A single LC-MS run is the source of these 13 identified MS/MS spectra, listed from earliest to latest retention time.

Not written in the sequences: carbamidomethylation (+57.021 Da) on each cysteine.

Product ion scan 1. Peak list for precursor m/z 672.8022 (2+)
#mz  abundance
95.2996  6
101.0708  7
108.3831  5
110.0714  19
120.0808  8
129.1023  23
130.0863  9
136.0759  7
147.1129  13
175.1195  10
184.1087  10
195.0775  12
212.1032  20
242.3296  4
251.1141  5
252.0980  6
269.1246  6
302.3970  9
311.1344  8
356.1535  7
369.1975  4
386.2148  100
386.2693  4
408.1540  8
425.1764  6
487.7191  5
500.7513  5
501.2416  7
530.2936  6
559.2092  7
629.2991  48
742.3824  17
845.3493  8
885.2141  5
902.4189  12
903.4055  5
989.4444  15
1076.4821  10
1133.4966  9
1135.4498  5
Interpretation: NPGSSCIGADPNR
Match confidence: 0.99
Competing matches: none
Peak labels: 175.1195 [y1], 386.2148 [y3], 501.2416 [y4], 629.2991 [y6], 742.3824 [y7], 902.4189 [y8], 989.4444 [y9], 1076.4821 [y10], 1133.4966 [y11], 212.1032 [b2], 269.1246 [b3], 356.1535 [b4], 195.0775 [b2-NH3], 251.1141 [b3-H2O], 252.0980 [b3-NH3], 425.1764 [b5-H2O], 184.1087 [a2]

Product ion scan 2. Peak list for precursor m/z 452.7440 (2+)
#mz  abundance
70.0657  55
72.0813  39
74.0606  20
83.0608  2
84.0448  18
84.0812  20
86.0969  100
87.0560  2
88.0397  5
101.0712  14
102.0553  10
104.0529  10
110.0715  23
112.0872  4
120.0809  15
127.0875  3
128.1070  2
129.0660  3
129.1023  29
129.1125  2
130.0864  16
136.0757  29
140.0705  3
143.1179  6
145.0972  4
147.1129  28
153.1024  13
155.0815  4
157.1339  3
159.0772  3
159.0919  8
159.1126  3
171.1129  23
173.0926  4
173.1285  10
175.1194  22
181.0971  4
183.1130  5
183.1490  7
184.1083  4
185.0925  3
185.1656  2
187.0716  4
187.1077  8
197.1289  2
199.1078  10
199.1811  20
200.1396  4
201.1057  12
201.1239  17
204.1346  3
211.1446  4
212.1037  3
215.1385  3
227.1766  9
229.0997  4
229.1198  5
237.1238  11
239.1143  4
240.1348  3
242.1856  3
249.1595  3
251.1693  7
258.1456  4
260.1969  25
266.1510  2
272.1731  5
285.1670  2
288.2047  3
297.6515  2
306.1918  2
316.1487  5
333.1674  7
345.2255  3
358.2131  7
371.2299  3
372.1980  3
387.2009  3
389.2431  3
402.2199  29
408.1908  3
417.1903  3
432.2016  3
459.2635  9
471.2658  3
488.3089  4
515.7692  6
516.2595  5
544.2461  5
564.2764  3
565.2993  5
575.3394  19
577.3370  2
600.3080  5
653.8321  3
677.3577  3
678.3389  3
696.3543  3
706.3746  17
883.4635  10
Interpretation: TPMSVEIK
Match confidence: 0.99
Competing matches: none
Peak labels: 147.1129 [y1], 260.1969 [y2], 389.2431 [y3], 488.3089 [y4], 575.3394 [y5], 706.3746 [y6], 402.2199 [y7^2], 199.1078 [b2], 129.1023 [y1-H2O], 130.0864 [y1-NH3], 242.1856 [y2-H2O], 371.2299 [y3-H2O], 181.0971 [b2-H2O], 74.0606 [a1], 171.1129 [a2], 159.1126 [int. SV-CO], 187.1077 [int. SV], 201.1057 [int. PM-CO], 201.1239 [int. VE-CO], 229.0997 [int. PM], 229.1198 [int. VE], 316.1487 [int. SVE], 544.2461 [int. PMSVE], 70.0657 [imm P], 72.0813 [imm V], 84.0448 [imm E-H2O], 84.0812 [imm K-NH3], 86.0969 [imm L/I], 102.0553 [imm E], 104.0529 [imm M]

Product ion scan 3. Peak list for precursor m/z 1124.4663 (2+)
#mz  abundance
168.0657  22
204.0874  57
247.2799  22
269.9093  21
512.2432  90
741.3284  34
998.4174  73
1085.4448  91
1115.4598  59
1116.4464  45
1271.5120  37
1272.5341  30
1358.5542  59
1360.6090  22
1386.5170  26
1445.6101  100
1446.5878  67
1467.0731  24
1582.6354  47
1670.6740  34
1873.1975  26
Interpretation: QESSFSHSSWSAGENDSYSR
Match confidence: 0.90
Competing matches: none
Peak labels: 512.2432 [y4], 741.3284 [y6], 998.4174 [y9], 1085.4448 [y10], 1271.5120 [y11], 1358.5542 [y12], 1445.6101 [y13], 1582.6354 [y14], 1115.4598 [prec-H2O^2]

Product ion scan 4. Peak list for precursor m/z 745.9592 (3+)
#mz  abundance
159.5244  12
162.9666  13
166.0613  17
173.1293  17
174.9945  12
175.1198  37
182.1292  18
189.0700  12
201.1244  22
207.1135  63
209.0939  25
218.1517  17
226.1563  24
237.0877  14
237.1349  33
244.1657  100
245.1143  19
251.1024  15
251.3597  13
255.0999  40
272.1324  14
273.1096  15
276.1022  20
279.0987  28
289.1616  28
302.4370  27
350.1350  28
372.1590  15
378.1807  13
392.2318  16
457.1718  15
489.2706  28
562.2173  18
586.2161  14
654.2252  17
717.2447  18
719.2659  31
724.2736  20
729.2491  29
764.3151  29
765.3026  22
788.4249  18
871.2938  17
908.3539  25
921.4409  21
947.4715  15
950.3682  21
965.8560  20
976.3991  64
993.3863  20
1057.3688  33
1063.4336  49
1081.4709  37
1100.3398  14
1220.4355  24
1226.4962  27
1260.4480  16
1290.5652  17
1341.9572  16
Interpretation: AAYDYCEHYSPDCDSSAPK
Match confidence: 0.90
Competing matches: none
Peak labels: 244.1657 [y2], 489.2706 [y5], 764.3151 [y7], 976.3991 [y9], 1063.4336 [y10], 1226.4962 [y11], 908.3539 [y15^2], 965.8560 [y16^2], 1260.4480 [b10], 226.1563 [y2-H2O], 350.1350 [int. AYD]

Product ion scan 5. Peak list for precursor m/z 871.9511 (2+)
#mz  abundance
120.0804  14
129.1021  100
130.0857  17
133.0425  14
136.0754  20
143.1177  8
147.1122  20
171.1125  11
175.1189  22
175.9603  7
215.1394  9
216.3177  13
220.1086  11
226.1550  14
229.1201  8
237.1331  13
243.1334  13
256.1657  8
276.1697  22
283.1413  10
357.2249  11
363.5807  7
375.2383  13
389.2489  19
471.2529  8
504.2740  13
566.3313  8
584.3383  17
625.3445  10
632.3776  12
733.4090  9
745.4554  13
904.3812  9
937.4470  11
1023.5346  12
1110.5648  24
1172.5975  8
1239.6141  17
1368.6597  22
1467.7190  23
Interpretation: FKVEESYDLKDTLR
Match confidence: 0.99
Competing matches: none
Peak labels: 175.1189 [y1], 389.2489 [y3], 632.3776 [y5], 745.4554 [y6], 1023.5346 [y8], 1110.5648 [y9], 1368.6597 [y11], 1467.7190 [y12], 276.1697 [b2], 375.2383 [b3], 504.2740 [b4], 1239.6141 [b10], 357.2249 [b3-H2O], 215.1394 [int. TL], 120.0804 [imm F], 136.0754 [imm Y]

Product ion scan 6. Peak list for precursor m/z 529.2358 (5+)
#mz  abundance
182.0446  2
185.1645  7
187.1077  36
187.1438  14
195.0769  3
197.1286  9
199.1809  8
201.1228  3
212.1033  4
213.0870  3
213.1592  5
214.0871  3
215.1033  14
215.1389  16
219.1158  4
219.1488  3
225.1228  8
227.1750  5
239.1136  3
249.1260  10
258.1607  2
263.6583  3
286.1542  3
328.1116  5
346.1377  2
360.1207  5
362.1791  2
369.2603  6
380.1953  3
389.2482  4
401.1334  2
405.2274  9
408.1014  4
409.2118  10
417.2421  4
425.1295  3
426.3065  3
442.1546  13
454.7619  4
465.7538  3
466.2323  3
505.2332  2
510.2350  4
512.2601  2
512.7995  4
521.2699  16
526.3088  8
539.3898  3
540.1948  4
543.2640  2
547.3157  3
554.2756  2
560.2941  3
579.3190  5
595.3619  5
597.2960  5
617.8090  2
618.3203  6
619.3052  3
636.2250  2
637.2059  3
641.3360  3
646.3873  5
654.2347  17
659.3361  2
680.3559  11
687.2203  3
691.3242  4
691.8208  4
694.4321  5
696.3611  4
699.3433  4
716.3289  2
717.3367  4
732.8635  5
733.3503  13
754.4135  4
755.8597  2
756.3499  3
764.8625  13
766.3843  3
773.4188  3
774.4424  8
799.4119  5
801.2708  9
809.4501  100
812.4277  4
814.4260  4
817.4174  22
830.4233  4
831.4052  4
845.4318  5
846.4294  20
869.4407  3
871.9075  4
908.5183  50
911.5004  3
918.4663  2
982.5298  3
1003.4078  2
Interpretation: NPDDPDM[Oxidation]VDVFM[Oxidation]DHLDIDHNKK
Match confidence: 0.99
Competing matches: none
Peak labels: 389.2482 [y3], 526.3088 [y4], 263.6583 [y4^2], 641.3360 [y5], 754.4135 [y6], 869.4407 [y7], 982.5298 [y8], 560.2941 [y9^2], 617.8090 [y10^2], 691.3242 [y11^2], 764.8625 [y12^2], 510.2350 [y12^3], 543.2640 [y13^3], 871.9075 [y14^2], 212.1033 [b2], 442.1546 [b4], 654.2347 [b6], 801.2708 [b7], 732.8635 [y12-CH4SO^2], 755.8597 [y12-H2O^2], 756.3499 [y12-NH3^2], 195.0769 [b2-NH3], 425.1295 [b4-NH3], 636.2250 [b6-H2O], 637.2059 [b6-NH3], 691.8208 [y11^2 13C]

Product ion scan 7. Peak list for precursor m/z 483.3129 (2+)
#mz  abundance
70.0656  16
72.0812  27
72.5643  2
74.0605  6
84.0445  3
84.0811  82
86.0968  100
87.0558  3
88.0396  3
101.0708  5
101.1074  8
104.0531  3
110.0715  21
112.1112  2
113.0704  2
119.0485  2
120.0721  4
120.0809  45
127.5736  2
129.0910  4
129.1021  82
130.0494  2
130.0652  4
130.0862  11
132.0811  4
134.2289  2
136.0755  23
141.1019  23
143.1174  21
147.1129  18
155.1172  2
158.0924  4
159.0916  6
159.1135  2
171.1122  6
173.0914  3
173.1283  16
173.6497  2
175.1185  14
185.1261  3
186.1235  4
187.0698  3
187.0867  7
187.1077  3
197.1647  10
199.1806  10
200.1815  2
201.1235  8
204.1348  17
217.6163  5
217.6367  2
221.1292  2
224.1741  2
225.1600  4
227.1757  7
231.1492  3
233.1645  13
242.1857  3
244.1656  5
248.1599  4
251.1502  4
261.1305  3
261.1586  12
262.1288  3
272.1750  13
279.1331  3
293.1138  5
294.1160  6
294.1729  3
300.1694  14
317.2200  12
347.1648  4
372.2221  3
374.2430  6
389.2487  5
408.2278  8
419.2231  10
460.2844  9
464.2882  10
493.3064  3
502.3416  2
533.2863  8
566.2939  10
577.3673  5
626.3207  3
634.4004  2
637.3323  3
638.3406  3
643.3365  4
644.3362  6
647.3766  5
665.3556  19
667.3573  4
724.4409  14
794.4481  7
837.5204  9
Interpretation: KLFIFLGK
Match confidence: 0.99
Competing matches: none
Peak labels: 147.1129 [y1], 204.1348 [y2], 317.2200 [y3], 464.2882 [y4], 577.3673 [y5], 724.4409 [y6], 837.5204 [y7], 242.1857 [b2], 389.2487 [b3], 502.3416 [b4], 129.1021 [y1-H2O], 130.0862 [y1-NH3], 186.1235 [y2-H2O], 187.1077 [y2-NH3], 224.1741 [b2-H2O], 225.1600 [b2-NH3], 372.2221 [b3-NH3], 101.1074 [a1], 374.2430 [int. LFI], 408.2278 [int. FIF], 84.0811 [imm K-NH3], 86.0968 [imm L/I], 120.0809 [imm F]

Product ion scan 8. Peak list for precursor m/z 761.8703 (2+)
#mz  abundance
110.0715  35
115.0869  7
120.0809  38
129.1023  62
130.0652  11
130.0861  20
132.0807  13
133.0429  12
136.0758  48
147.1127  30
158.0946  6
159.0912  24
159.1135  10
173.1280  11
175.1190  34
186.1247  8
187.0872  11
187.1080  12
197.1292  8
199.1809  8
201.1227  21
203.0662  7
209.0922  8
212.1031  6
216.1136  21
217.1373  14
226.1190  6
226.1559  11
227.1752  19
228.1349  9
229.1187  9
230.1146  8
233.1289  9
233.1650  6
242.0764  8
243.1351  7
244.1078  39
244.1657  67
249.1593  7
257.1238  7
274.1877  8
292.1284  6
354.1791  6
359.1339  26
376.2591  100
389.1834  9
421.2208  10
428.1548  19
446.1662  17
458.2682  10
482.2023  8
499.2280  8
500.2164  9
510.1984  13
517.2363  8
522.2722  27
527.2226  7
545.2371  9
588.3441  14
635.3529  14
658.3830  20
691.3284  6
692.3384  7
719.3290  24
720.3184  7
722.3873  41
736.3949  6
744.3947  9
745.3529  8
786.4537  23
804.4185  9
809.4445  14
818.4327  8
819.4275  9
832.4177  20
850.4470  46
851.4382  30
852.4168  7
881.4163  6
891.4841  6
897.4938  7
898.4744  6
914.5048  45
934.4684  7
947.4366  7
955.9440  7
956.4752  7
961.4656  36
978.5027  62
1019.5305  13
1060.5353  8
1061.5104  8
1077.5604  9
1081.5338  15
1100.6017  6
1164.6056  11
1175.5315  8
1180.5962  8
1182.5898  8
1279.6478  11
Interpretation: GWDSVQQSITM[Oxidation]VR
Match confidence: 0.99
Competing matches: none
Peak labels: 175.1190 [y1], 274.1877 [y2], 421.2208 [y3], 522.2722 [y4], 635.3529 [y5], 722.3873 [y6], 850.4470 [y7], 978.5027 [y8], 1077.5604 [y9], 1164.6056 [y10], 1279.6478 [y11], 244.1078 [b2], 359.1339 [b3], 446.1662 [b4], 545.2371 [b5], 158.0946 [y1-NH3], 914.5048 [y8-CH4SO], 961.4656 [y8-NH3], 1060.5353 [y9-NH3], 1100.6017 [y10-CH4SO], 428.1548 [b4-H2O], 527.2226 [b5-H2O], 216.1136 [a2], 159.0912 [imm W]

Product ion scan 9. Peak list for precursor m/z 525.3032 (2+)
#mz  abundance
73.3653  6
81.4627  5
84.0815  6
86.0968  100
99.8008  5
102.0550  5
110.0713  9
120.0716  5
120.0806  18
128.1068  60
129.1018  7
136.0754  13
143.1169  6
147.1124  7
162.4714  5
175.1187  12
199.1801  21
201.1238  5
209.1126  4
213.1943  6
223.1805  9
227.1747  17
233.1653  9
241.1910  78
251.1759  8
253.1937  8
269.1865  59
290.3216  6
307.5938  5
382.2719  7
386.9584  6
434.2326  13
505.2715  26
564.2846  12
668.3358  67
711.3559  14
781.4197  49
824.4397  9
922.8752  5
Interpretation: [Acetyl]-ILLTFSTGR
Match confidence: 0.85
Competing matches: anything else, probability 0.15
Peak labels: 175.1187 [y1], 668.3358 [y6], 781.4197 [y7], 269.1865 [b2], 382.2719 [b3], 251.1759 [b2-H2O], 128.1068 [a1], 241.1910 [a2], 199.1801 [int. LL-CO], 227.1747 [int. LL], 86.0968 [imm L/I], 120.0806 [imm F]

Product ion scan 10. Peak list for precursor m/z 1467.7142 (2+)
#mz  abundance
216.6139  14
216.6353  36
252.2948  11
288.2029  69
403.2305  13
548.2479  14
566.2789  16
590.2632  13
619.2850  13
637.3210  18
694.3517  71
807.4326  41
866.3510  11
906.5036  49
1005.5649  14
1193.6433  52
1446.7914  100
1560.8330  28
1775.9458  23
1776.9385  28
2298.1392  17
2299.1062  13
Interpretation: FVM[Oxidation]TAASCFQSQNPGVSTVVLGAYDLR
Match confidence: 0.90
Competing matches: none
Peak labels: 288.2029 [y2], 403.2305 [y3], 637.3210 [y5], 694.3517 [y6], 807.4326 [y7], 906.5036 [y8], 1005.5649 [y9], 1193.6433 [y11], 1446.7914 [y14], 1560.8330 [y15], 1775.9458 [y17], 2298.1392 [y21], 548.2479 [b5-H2O], 619.2850 [b6-H2O], 866.3510 [b8-H2O], 1776.9385 [y17 13C]

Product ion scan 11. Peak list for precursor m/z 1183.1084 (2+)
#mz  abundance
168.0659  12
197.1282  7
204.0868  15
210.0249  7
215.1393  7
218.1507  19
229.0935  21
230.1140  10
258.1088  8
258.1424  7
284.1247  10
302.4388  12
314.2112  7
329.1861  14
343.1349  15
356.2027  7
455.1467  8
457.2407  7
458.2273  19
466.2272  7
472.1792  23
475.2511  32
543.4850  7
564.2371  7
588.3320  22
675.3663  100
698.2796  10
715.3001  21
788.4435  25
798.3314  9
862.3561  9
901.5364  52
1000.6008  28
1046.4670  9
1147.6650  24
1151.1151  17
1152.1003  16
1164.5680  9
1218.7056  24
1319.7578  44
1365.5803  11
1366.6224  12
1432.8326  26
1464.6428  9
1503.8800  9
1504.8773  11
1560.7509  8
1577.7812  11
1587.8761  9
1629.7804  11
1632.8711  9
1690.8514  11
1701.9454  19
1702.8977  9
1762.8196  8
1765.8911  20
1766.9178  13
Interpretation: NNNEKDM[Oxidation]ALTAFVLISLQEAK
Match confidence: 0.99
Competing matches: none
Peak labels: 218.1507 [y2], 475.2511 [y4], 588.3320 [y5], 675.3663 [y6], 788.4435 [y7], 901.5364 [y8], 1000.6008 [y9], 1147.6650 [y10], 1218.7056 [y11], 1319.7578 [y12], 1432.8326 [y13], 1503.8800 [y14], 229.0935 [b2], 343.1349 [b3], 472.1792 [b4], 715.3001 [b6], 1046.4670 [b9], 1577.7812 [b14], 1690.8514 [b15], 329.1861 [y3-H2O], 457.2407 [y4-H2O], 458.2273 [y4-NH3], 1701.9454 [y16-CH4SO], 455.1467 [b4-NH3], 698.2796 [b6-NH3], 1560.7509 [b14-NH3], 1151.1151 [prec-CH4SO^2], 197.1282 [int. LT-H2O], 215.1393 [int. LT], 230.1140 [int. QE-CO], 258.1088 [int. QE], 258.1424 [int. EK], 1504.8773 [y14 13C]

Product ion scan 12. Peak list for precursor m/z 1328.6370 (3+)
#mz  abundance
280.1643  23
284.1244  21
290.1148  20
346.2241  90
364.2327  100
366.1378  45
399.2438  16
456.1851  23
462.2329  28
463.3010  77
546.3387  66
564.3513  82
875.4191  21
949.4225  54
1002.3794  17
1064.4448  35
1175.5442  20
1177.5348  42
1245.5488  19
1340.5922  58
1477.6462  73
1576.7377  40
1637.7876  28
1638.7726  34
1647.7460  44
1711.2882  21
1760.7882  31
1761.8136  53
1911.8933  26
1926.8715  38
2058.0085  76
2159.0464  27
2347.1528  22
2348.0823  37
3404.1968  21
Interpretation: HLIVTPSGCGEQNMIGMTPTVIAVHYLDETEQWEK
Match confidence: 0.90
Competing matches: none
Peak labels: 462.2329 [y3], 949.4225 [y7], 1064.4448 [y8], 1177.5348 [y9], 1340.5922 [y10], 1477.6462 [y11], 1576.7377 [y12], 1647.7460 [y13], 2058.0085 [y17], 2159.0464 [y18], 2347.1528 [y20], 364.2327 [b3], 463.3010 [b4], 564.3513 [b5], 1637.7876 [b15], 1926.8715 [b18], 1761.8136 [b32^2], 346.2241 [b3-H2O], 546.3387 [b5-H2O], 290.1148 [int. GMT]

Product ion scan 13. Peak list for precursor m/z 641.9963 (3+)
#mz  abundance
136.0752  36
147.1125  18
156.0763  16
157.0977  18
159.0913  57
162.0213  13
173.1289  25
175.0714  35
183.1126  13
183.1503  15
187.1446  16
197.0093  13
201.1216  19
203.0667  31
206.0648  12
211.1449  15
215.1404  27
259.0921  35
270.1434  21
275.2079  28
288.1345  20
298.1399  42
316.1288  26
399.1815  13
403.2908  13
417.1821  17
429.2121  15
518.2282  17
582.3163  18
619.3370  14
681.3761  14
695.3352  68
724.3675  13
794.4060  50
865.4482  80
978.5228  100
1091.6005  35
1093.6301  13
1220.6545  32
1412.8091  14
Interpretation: DSITTWEILAVSMSDKK
Match confidence: 0.99
Competing matches: none
Peak labels: 147.1125 [y1], 275.2079 [y2], 695.3352 [y6], 794.4060 [y7], 865.4482 [y8], 978.5228 [y9], 1091.6005 [y10], 1220.6545 [y11], 203.0667 [b2], 298.1399 [b3-H2O], 399.1815 [b4-H2O], 175.0714 [a2], 173.1289 [int. SI-CO], 183.1126 [int. SI-H2O], 187.1446 [int. IT-CO], 201.1216 [int. SI], 215.1404 [int. IT], 288.1345 [int. TW], 316.1288 [int. WE], 429.2121 [int. WEI], 159.0913 [imm W]

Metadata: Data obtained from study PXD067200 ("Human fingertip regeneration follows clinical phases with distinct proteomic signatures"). Origin (species): Homo sapiens. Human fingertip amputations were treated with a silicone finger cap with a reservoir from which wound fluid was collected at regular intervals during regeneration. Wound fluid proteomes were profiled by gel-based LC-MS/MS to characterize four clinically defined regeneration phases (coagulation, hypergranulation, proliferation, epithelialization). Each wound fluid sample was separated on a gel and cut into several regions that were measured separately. Experimental condition: material: wound fluid; clinical group: fingertip amputation wound; treatment: silicone finger cap. enzyme=trypsin. These spectra were measured on Q Exactive HF.